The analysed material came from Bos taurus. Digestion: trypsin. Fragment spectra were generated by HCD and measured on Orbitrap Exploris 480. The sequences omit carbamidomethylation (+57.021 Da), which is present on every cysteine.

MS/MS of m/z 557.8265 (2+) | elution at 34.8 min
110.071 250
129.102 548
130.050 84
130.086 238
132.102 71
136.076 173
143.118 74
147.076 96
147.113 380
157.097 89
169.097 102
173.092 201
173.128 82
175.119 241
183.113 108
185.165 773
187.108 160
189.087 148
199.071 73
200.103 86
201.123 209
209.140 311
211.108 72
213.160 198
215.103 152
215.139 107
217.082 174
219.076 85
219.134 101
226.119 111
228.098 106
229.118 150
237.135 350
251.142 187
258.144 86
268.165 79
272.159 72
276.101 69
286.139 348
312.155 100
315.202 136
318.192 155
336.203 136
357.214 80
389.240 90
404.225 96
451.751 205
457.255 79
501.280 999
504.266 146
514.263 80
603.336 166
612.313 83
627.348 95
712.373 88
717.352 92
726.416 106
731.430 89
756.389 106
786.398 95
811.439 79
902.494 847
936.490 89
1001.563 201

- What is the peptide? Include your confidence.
  IVGNKVDLEK
Estimated probability: 0.99

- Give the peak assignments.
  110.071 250 unknown
129.102 548 y1-18
130.050 84 unknown
130.086 238 y1-17
132.102 71 unknown
136.076 173 unknown
143.118 74 unknown
147.076 96 unknown
147.113 380 y1
157.097 89 VG internal
169.097 102 unknown
173.092 201 unknown
173.128 82 unknown
175.119 241 unknown
183.113 108 unknown
185.165 773 a2
187.108 160 VD-28 internal
189.087 148 unknown
199.071 73 unknown
200.103 86 unknown
201.123 209 DL-28 internal
209.140 311 unknown
211.108 72 unknown
213.160 198 b2
215.103 152 VD internal
215.139 107 unknown
217.082 174 unknown
219.076 85 unknown
219.134 101 unknown
226.119 111 unknown
228.098 106 unknown
229.118 150 DL internal
237.135 350 unknown
251.142 187 unknown
258.144 86 y2-18
268.165 79 unknown
272.159 72 unknown
276.101 69 unknown
286.139 348 unknown
312.155 100 unknown
315.202 136 unknown
318.192 155 unknown
336.203 136 unknown
357.214 80 y6-18(2+)
389.240 90 y3
404.225 96 unknown
451.751 205 y8(2+)
457.255 79 unknown
501.280 999 y9(2+)
504.266 146 y4
514.263 80 unknown
603.336 166 y5
612.313 83 unknown
627.348 95 unknown
712.373 88 unknown
717.352 92 unknown
726.416 106 b7
731.430 89 y6
756.389 106 unknown
786.398 95 unknown
811.439 79 unknown
902.494 847 y8
936.490 89 unknown
1001.563 201 y9

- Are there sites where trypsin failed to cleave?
  1 altogether: after K5.